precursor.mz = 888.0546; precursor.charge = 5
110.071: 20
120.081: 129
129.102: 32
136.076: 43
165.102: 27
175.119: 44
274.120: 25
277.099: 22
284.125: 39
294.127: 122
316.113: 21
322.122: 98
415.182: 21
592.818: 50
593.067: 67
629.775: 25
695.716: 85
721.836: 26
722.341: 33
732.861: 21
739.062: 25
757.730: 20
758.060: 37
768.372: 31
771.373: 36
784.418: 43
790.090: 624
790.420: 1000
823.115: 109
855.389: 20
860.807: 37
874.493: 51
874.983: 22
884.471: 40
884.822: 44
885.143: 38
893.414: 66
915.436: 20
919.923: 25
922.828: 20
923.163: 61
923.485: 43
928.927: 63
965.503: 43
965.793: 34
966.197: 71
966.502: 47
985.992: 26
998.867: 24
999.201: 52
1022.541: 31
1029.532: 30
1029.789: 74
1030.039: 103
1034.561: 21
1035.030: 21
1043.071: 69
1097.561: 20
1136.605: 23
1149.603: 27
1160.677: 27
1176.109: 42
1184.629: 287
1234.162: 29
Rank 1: FC[Propionamide]GSLGDQIHEIAVEDALVPGEPFWSNYVRGVLANLHRR, 40%; else anything else, 60%
Ions assigned: 110.071 imm. H, 120.081 imm. F, 136.076 imm. Y, 175.119 y1, 274.120 internal WS, 284.125 internal PGE, 294.127 a2, 316.113 internal EDA, 322.122 b2, 415.182 internal AVED, 629.775 b11(2+), 695.716 y17(3+), 721.836 b13(2+), 722.341 b13(2+) isotope, 757.730 y19(3+), 758.060 y19(3+) isotope, 771.373 b14(2+), 790.090 y20(3+), 790.420 y20(3+) isotope, 823.115 y21(3+), 860.807 y22(3+), 884.471 y23(3+), 893.414 b16(2+), 919.923 b17-H2O(2+), 922.828 y24(3+), 923.163 y24(3+) isotope, 928.927 b17(2+), 998.867 y26(3+), 999.201 y26(3+) isotope, 1022.541 y27(3+), 1034.561 y17-NH3(2+), 1043.071 y17(2+), 1176.109 y20-NH3(2+), 1184.629 y20(2+), 1234.162 y21(2+)

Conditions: Organism(s): Akkermansia muciniphila ATCC BAA-835. Recorded for this sample: strain: MucT (ATCC BAA-835); material: cells; medium: basal medium; treatment: vehicle control; time: 12 h. The peptides come from proteins digested with trypsin. How were the spectra acquired? On Orbitrap Exploris 480, using HCD.